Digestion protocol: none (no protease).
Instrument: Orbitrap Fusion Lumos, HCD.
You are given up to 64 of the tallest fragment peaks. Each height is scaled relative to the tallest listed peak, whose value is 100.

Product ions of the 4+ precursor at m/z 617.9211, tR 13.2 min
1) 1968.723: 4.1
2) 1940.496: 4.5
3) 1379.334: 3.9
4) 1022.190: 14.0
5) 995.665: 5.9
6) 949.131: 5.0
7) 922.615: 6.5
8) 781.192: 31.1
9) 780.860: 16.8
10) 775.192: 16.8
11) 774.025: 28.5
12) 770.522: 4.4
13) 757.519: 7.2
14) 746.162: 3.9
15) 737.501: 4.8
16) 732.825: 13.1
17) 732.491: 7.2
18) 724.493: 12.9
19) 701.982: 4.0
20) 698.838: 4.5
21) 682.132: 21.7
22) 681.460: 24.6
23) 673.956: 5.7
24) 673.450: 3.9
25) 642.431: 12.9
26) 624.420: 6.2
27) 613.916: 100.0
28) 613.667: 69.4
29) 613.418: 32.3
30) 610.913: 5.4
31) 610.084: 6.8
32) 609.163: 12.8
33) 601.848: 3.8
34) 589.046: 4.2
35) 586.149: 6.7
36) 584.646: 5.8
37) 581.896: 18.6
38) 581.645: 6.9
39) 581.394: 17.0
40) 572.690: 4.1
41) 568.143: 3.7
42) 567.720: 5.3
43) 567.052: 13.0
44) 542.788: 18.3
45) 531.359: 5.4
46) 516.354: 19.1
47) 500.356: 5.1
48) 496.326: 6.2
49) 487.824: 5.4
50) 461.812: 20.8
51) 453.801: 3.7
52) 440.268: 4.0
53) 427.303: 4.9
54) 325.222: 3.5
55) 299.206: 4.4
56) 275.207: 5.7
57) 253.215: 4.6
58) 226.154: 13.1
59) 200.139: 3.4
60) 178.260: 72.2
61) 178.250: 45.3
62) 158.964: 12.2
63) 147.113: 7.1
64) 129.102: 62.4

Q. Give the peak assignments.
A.
* 147.113 = y1+ +K
* 275.207 = y2+ +K
* 500.356 = y4+ +PK
* 642.431 = y6+ +AA
* 770.522 = y7+ +K
* 995.665 = y9+ +PK
* 774.025 = y14++
* 516.354 = y14+++
* 681.460 = y19+++
* 780.860 = y22+++ +AVK
* 200.139 = b2+ +KA
* 299.206 = b3+ +V
* 427.303 = b4+ +K
* 922.615 = b9+
* 461.812 = b9++
* 673.450 = b13++
* 737.501 = b14++ +K
* 567.052 = b16+++ +PK
* 129.102 = y1-H2O+
* 613.418 = precursor-H2O++++
* 613.667 = precursor-NH3++++
* 325.222 = internal VKP
* 496.326 = internal PKAAK
* 613.916 = precursor-NH3++++ iso1
* 673.956 = b13++ iso1
* 781.192 = y22+++ iso1

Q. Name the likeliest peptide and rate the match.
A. KAVKPKAAKPKVVKPKKAAPKKK
Reliability: almost certain, 99%
Other candidates: none in contention